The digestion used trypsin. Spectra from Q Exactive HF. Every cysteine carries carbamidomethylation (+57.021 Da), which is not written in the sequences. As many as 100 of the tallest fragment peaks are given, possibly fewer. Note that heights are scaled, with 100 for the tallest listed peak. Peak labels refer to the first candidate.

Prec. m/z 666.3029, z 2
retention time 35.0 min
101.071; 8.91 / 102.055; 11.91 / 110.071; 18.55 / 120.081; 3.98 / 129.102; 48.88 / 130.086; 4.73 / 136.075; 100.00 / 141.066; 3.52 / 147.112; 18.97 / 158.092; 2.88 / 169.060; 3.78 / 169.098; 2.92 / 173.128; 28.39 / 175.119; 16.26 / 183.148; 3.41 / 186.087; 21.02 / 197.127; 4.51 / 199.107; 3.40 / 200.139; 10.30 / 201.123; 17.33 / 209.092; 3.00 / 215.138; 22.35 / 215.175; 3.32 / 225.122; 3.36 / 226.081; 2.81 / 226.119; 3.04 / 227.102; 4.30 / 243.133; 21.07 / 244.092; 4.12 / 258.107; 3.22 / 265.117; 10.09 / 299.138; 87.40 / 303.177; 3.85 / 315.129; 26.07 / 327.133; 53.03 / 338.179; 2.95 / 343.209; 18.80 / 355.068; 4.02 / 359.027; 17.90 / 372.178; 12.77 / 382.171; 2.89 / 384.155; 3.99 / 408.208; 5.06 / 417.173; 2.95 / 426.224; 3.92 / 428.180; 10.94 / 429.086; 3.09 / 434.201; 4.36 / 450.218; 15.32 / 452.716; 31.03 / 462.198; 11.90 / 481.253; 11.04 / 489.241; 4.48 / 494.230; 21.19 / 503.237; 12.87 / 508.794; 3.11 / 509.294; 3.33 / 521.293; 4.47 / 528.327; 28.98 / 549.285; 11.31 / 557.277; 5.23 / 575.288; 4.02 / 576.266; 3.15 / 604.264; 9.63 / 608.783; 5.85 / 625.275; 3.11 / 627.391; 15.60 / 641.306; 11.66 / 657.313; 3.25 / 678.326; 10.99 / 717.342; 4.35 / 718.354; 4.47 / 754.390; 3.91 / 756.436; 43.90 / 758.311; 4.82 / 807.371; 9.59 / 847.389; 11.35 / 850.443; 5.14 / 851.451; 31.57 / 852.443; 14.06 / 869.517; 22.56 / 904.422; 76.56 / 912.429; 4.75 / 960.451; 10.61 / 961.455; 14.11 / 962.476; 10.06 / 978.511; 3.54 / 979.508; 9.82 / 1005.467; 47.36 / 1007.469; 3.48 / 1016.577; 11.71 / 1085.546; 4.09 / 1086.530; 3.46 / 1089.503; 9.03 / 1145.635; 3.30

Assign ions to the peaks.
102.055 [imm E]; 129.102 [y1-H2O]; 130.086 [y1-NH3]; 136.075 [imm Y]; 147.112 [y1]; 199.107 [internal TP]; 209.092 [internal PE-H2O]; 227.102 [internal PE]; 265.117 [internal YT]; 299.138 [a2]; 327.133 [b2]; 428.180 [b3]; 450.218 [y4]; 452.716 [y8++]; 494.230 [y9-H2O++]; 503.237 [y9++]; 549.285 [y5]; 678.326 [y6]; 807.371 [y7]; 904.422 [y8]; 1005.467 [y9]

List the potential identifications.
YYTPEEVSTDK
Conf.: 99%
Other contenders: none
Likely interfering peptide: ANEFIEVGKPAR (2+), giving 175.119 [y1]; 186.087 [b2]; 315.129 [b3]; 343.209 [y3]; 462.198 [b4]; 528.327 [y5]; 627.391 [y6]; 756.436 [y7]; 869.517 [y8]; 1145.635 [y10]